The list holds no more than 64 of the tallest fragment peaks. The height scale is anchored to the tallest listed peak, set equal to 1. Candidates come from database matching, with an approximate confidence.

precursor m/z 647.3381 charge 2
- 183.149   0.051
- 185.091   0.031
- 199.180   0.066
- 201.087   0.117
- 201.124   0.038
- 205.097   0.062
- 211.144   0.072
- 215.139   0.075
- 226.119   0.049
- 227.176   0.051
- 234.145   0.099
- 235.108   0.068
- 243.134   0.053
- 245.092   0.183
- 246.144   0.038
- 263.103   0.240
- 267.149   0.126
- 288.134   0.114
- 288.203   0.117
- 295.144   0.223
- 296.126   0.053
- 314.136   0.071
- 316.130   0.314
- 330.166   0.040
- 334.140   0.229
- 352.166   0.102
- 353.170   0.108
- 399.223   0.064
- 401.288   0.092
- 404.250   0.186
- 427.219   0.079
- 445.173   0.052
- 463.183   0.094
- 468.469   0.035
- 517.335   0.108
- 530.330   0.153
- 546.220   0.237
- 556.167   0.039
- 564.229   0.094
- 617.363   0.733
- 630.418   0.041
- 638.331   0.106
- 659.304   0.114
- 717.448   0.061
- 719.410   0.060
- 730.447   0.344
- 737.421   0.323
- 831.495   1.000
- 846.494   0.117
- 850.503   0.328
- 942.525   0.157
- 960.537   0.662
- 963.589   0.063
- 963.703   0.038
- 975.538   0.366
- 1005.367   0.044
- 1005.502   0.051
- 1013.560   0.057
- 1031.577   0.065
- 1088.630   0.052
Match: (+27.99)-FSAETLSELIR [0.80]; FS(+27.99)AETLSELIR [0.10]
The fragments leave the site open.
From protein: Fatty acid synthase subunit beta (FAS1, P07149)
Residues: 190-200
Species: Saccharomyces cerevisiae
Observed mass: 1292.662 Da
Fragment annotation (top candidate):
199.180: internal LI-CO
201.087: internal AE
201.124: internal LS
215.139: internal TL
227.176: internal LI
235.108: a2
243.134: internal EL
245.092: b2-H2O
263.103: b2
288.203: y2
316.130: b3-H2O
330.166: internal LSE
334.140: b3
401.288: y3
445.173: b4-H2O
463.183: b4
530.330: y4
546.220: b5-H2O
564.229: b5
617.363: y5
638.331: parent-H2O^2
659.304: b6-H2O
730.447: y6
831.495: y7
942.525: y8-H2O
960.537: y8
1013.560: y9-H2O
1031.577: y9

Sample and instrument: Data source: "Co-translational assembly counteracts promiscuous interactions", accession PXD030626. The sample was obtained from Saccharomyces cerevisiae. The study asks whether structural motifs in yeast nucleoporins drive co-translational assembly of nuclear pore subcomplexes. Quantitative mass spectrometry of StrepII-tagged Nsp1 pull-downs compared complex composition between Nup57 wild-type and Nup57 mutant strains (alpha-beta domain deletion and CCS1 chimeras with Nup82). Sample details: material: affinity pull-down eluate. Proteolytic enzyme: trypsin. Tandem mass spectra were obtained on Orbitrap Fusion Lumos. Processing: isotope clusters collapsed and converted to charge 1; other peaks left as measured.